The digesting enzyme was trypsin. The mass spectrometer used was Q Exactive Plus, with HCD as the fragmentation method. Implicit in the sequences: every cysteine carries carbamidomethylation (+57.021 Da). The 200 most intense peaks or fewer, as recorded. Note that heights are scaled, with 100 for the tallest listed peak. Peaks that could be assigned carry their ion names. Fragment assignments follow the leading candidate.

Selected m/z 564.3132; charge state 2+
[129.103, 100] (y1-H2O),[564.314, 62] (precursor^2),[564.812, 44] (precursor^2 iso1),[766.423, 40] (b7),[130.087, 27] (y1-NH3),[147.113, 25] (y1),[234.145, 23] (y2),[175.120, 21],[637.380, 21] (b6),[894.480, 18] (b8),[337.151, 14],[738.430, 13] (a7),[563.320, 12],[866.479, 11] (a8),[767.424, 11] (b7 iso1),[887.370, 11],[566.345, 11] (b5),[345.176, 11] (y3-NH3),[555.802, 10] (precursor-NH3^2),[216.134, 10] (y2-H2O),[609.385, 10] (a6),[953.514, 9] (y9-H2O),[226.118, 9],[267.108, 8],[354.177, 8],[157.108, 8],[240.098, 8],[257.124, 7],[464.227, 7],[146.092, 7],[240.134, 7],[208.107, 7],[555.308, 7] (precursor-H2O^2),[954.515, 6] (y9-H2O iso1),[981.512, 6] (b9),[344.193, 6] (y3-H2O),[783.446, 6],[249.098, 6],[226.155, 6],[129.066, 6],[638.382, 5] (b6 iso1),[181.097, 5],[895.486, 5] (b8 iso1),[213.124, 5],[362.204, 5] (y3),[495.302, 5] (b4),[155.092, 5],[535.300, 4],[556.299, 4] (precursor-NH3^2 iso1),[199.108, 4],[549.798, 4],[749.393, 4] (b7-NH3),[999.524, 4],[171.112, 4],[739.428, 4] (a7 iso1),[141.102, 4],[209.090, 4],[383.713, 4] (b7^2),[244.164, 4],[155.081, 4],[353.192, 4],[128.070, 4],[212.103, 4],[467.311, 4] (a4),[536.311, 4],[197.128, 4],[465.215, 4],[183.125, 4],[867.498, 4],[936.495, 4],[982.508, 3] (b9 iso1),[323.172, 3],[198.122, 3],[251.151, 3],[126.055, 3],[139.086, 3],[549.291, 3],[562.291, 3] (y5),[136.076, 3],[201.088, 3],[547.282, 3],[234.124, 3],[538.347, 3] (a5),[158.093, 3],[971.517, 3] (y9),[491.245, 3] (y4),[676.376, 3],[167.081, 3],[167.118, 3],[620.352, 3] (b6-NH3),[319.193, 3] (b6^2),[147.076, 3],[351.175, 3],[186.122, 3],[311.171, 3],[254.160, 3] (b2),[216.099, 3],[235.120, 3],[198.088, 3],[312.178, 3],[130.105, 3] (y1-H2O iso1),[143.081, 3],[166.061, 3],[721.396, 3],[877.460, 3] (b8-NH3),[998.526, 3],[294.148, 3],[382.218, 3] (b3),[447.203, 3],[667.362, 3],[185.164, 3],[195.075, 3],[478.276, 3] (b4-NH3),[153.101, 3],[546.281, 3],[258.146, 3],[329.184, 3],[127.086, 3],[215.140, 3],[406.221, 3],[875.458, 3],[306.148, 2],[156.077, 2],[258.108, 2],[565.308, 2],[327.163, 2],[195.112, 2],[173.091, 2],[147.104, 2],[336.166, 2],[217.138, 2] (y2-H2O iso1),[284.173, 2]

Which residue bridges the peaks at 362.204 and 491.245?
The gap equals 129.041 and corresponds to glutamate (E), which has a residue mass of 129.043.

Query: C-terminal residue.
Lysine (K)

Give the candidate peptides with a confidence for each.
RPQIAAEQSK
Estimated probability: 99%

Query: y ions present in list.
y1, y2, y3, y4, y5 and y9.